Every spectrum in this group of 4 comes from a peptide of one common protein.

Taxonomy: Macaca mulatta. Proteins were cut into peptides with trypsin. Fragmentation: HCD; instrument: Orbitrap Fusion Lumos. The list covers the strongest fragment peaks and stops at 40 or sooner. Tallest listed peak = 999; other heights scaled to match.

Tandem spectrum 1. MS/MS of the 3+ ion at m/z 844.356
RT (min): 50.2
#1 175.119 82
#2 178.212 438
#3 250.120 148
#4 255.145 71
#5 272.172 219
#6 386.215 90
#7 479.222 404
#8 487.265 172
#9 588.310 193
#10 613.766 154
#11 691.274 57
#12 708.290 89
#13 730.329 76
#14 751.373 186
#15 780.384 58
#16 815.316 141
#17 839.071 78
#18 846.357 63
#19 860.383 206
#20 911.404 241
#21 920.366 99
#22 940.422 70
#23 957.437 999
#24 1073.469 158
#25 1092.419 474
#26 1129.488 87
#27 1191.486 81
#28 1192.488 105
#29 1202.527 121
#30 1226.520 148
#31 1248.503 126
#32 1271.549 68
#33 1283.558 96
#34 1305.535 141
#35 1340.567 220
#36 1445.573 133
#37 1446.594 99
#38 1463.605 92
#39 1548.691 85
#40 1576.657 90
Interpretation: NYC(cam)RNPDGDVGGPW(diox)C(cam)YTTNPR
Match confidence: probable
Other possibilities: none in contention
Labelled peaks: 175.119 y1+ | 250.120 a2+ | 255.145 y2-NH3+ | 272.172 y2+ | 386.215 y3+ | 487.265 y4+ | 588.310 y5+ | 613.766 y9++ | 708.290 b5+ | 751.373 y6+ | 911.404 y7+ | 920.366 b7+ | 1092.419 b9+ | 1129.488 y8+ | 1191.486 b10+ | 1192.488 b10+ 13C | 1226.520 y9+ | 1248.503 b11+ | 1283.558 y10+ | 1305.535 b12+ | 1340.567 y11+

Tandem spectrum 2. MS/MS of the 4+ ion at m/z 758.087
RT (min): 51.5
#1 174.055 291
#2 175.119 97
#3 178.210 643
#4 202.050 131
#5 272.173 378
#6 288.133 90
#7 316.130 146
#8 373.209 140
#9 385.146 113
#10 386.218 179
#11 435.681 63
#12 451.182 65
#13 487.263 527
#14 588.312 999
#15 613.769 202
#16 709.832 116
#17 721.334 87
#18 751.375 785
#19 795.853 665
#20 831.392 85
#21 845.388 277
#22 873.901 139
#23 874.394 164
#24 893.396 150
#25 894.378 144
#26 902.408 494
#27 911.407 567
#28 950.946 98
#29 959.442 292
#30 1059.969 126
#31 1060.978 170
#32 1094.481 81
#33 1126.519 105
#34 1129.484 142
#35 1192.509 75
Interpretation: AGLEKNYC(cam)RNPDGDVGGPW(diox)C(cam)YTTNPR
Match confidence: probable
Other possibilities: none in contention
Labelled peaks: 175.119 y1+ | 272.173 y2+ | 288.133 int. PW(diox)-CO | 316.130 int. PW(diox) | 386.218 y3+ | 487.263 y4+ | 588.312 y5+ | 613.769 y9++ | 709.832 b12++ | 751.375 y6+ | 795.853 b14++ | 845.388 b15++ | 873.901 b16++ | 893.396 y7-H2O+ | 894.378 y7-NH3+ | 902.408 b17++ | 911.407 y7+ | 1059.969 b19++ | 1129.484 y8+

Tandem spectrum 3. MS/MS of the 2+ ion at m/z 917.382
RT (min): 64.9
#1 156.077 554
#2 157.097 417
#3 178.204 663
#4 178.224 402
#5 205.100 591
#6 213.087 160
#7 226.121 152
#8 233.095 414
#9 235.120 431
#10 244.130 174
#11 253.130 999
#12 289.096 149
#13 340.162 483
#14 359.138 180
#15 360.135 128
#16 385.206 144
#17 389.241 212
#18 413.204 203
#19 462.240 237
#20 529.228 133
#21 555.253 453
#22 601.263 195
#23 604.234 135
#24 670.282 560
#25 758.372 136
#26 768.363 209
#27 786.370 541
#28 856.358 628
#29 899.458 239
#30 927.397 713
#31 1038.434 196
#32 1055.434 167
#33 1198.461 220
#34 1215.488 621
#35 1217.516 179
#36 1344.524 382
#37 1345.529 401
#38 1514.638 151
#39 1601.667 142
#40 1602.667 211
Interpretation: TMSGLEC(cam)QAWDSQSPH
Match confidence: confident
Other possibilities: none in contention
Labelled peaks: 156.077 y1+ | 205.100 a2+ | 233.095 b2+ | 235.120 y2-H2O+ | 253.130 y2+ | 289.096 int. C(cam)Q | 340.162 y3+ | 359.138 b4-H2O+ | 360.135 int. C(cam)QA | 555.253 y5+ | 601.263 b6-H2O+ | 670.282 y6+ | 856.358 y7+ | 927.397 y8+ | 1038.434 y9-NH3+ | 1198.461 y10-NH3+ | 1215.488 y10+ | 1344.524 y11+ | 1345.529 y11+ 13C | 1514.638 y13+ | 1601.667 y14+ | 1602.667 y14+ 13C

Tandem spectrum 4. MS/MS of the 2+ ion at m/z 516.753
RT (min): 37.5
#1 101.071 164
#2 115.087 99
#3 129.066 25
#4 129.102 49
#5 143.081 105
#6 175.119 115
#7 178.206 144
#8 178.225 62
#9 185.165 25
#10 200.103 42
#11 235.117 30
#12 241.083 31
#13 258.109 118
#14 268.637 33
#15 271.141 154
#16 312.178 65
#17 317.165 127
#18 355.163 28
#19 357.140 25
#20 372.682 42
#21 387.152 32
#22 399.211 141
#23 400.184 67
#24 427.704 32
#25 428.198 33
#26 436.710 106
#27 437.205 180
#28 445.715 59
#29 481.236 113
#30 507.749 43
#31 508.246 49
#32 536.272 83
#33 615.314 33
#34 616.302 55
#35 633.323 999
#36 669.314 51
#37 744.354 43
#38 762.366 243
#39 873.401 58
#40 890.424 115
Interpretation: AAQEPHSHR
Match confidence: confident
Other possibilities: none in contention
Labelled peaks: 101.071 imm(Q) | 115.087 a2+ | 143.081 b2+ | 175.119 y1+ | 200.103 int. AQ | 258.109 int. QE | 268.637 y4++ | 271.141 b3+ | 312.178 y2+ | 317.165 y5++ | 355.163 int. QEP | 372.682 y6-H2O++ | 399.211 y3+ | 400.184 b4+ | 436.710 y7-H2O++ | 437.205 y7-NH3++ | 445.715 y7++ | 481.236 y8++ | 507.749 precursor-H2O++ | 536.272 y4+ | 615.314 y5-H2O+ | 616.302 y5-NH3+ | 633.323 y5+ | 744.354 y6-H2O+ | 762.366 y6+ | 873.401 y7-NH3+ | 890.424 y7+

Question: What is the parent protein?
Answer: Plasminogen (PLG, P12545).

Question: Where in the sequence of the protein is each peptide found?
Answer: TMSGLECQAWDSQSPH (200-215), AAQEPHSHR (506-514), AGLEKNYCRNPDGDVGGPWCYTTNPR (524-549), NYCRNPDGDVGGPWCYTTNPR (529-549).

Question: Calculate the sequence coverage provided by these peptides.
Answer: 51 of 810 residues, which is 6%.